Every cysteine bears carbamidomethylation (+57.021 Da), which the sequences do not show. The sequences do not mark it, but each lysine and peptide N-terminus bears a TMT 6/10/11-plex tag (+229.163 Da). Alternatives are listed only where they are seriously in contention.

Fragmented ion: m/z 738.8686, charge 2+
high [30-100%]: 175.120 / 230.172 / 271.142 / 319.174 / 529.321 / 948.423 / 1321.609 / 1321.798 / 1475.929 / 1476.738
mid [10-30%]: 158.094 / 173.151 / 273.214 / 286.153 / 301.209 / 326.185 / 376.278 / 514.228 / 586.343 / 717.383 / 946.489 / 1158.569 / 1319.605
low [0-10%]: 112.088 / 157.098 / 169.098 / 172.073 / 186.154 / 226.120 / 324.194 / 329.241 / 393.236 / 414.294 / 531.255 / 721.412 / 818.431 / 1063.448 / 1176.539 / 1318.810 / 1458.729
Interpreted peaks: [(175.12, "y1 +R"), (319.17, "y3 +GS"), (531.26, "y5 +PD"), (948.42, "y9"), (1063.45, "y10 +D"), (1176.54, "y11 +L"), (301.21, "b1 +A"), (414.29, "b2 +L"), (529.32, "b3 +D"), (586.34, "b4 +G"), (717.38, "b5 +M"), (818.43, "b6 +T"), (946.49, "b7 +Q"), (1158.57, "b9 +PD"), (158.09, "y1-NH3"), (514.23, "y5-NH3"), (273.21, "a1"), (1476.74, "parent"), (226.12, "QP internal"), (112.09, "R-NH3 immonium"), (230.17, "whole tag")]
Potential peptides:
  ALDGMTQPDGSR 99%
Mods: only the fixed ones
Formula: C57[13C]4H102N17[15N]O22S
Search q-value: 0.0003
Source protein: Imidazole glycerol phosphate synthase subunit HisH (hisH, A0AAE6DHJ5)
Residues: 117-128

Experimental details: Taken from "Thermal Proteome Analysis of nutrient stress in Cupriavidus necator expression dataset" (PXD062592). The sample comes from Cupriavidus necator H16. Recorded for this sample: strain: H16; material: cells. Digestion was done with trypsin. The measurements were made on Q Exactive. The software merged each recognised isotope cluster into one peak at charge 1.